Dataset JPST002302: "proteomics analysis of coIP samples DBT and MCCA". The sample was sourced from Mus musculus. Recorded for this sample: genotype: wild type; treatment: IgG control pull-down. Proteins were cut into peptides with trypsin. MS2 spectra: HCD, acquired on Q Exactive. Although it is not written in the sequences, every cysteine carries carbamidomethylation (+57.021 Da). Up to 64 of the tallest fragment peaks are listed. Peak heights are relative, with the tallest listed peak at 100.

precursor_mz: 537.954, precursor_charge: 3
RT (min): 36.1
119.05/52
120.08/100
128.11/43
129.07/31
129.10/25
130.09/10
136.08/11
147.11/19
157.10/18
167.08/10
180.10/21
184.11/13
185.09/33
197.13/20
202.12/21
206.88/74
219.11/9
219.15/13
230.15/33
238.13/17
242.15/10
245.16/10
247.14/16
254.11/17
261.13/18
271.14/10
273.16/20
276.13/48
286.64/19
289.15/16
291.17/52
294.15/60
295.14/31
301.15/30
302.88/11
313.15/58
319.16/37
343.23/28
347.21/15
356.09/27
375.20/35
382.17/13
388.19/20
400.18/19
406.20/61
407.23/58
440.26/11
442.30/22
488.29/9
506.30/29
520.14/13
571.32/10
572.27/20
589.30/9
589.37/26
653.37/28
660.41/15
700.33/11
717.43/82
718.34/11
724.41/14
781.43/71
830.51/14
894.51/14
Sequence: [+42.0106]-LYSPSQIGAFVLM[+15.9949]K
Confidence: 80%
Could also be: something unlisted - 20%
Annotated peaks:
119.05/52 "?"
120.08/100 "immonium F"
128.11/43 "a1"
129.07/31 "internal-GA"
129.10/25 "y1-H2O"
130.09/10 "y1-NH3"
136.08/11 "immonium Y"
147.11/19 "y1"
157.10/18 "internal-SP-CO"
167.08/10 "internal-SP-H2O"
180.10/21 "?"
184.11/13 "?"
185.09/33 "internal-SP"
197.13/20 "?"
202.12/21 "?"
206.88/74 "?"
219.11/9 "internal-AF"
219.15/13 "internal-FV-CO"
230.15/33 "y2-CH4SO"
238.13/17 "?"
242.15/10 "internal-QI"
245.16/10 "?"
247.14/16 "internal-FV"
254.11/17 "?"
261.13/18 "internal-LM[+15.9949]"
271.14/10 "?"
273.16/20 "?"
276.13/48 "y2-H2O"
286.64/19 "?"
289.15/16 "?"
291.17/52 "a2"
294.15/60 "y2"
295.14/31 "internal-PSQ-H2O"
301.15/30 "b2-H2O"
302.88/11 "?"
313.15/58 "internal-PSQ"
319.16/37 "b2"
343.23/28 "y3-CH4SO"
347.21/15 "?"
356.09/27 "?"
375.20/35 "internal-GAFV"
382.17/13 "?"
388.19/20 "b3-H2O"
400.18/19 "internal-SPSQ"
406.20/61 "b3"
407.23/58 "y3"
440.26/11 "?"
442.30/22 "y4-CH4SO"
488.29/9 "?"
506.30/29 "y4"
520.14/13 "?"
571.32/10 "?"
572.27/20 "b5-H2O"
589.30/9 "?"
589.37/26 "y5-CH4SO"
653.37/28 "y5"
660.41/15 "y6-CH4SO"
700.33/11 "b6-H2O"
717.43/82 "y7-CH4SO"
718.34/11 "b6"
724.41/14 "y6"
781.43/71 "y7"
830.51/14 "y8-CH4SO"
894.51/14 "y8"